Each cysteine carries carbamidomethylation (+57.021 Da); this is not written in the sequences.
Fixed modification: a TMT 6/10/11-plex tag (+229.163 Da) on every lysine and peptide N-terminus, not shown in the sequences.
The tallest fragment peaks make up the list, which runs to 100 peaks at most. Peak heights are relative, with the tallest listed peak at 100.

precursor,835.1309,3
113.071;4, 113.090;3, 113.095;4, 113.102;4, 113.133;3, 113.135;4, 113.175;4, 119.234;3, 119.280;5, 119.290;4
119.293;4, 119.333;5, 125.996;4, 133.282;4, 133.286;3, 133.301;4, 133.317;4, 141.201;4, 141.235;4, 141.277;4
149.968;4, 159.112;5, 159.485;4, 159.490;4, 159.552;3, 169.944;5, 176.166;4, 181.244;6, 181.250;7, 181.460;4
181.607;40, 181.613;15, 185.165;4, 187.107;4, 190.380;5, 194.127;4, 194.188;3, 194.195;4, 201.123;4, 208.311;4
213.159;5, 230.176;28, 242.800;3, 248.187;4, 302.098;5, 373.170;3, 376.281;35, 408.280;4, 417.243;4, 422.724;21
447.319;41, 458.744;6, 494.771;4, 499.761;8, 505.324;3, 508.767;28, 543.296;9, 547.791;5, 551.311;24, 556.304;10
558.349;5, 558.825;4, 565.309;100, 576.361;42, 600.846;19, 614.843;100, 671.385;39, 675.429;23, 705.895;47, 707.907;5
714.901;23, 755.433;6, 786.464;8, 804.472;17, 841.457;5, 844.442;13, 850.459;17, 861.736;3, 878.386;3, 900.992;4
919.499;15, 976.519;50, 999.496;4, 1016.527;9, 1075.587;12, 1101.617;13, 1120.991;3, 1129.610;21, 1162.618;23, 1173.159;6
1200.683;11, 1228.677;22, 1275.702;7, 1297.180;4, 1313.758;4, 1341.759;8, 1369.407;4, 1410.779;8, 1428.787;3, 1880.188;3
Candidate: DRVEDATLVLSVGDEVEAK (confidence 99%)
Molecular formula: C102[13C]8H185N25[15N]2O38
Mass error: +5.0 ppm
Residues whose order the peaks leave open: D1-D5, A6-T7
Annotation:
* 376.281 = y(1)
* 447.319 = y(2)
* 576.361 = y(3)
* 675.429 = y(4)
* 804.472 = y(5)
* 919.499 = y(6)
* 976.519 = y(7)
* 1075.587 = y(8)
* 1162.618 = y(9)
* 1275.702 = y(10)
* 844.442 = b(5)
* 422.724 = b(5)(2+)
* 1016.527 = b(7)
* 508.767 = b(7)(2+)
* 1129.610 = b(8)
* 565.309 = b(8)(2+)
* 1228.677 = b(9)
* 614.843 = b(9)(2+)
* 1341.759 = b(10)
* 671.385 = b(10)(2+)
* 1428.787 = b(11)
* 714.901 = b(11)(2+)
* 850.459 = b(14)(2+)
* 558.349 = y(3)-18
* 786.464 = y(5)-18
* 999.496 = b(7)-17
* 499.761 = b(7)-18(2+)
* 556.304 = b(8)-18(2+)
* 1410.779 = b(11)-18
* 705.895 = b(11)-18(2+)
* 755.433 = b(12)-18(2+)
* 841.457 = b(14)-18(2+)
* 1101.617 = a(8)
* 1200.683 = a(9)
* 159.112 = internal SV-28
* 185.165 = internal LV-28
* 187.107 = internal SV
* 201.123 = internal LS
* 213.159 = internal LV
* 302.098 = internal GDE

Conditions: The sample comes from Escherichia coli. Sample details: strain: DH5-alpha; material: cell lysate digest; medium: LB broth. Proteins were digested with trypsin. Fragmentation: HCD; instrument: Orbitrap Fusion.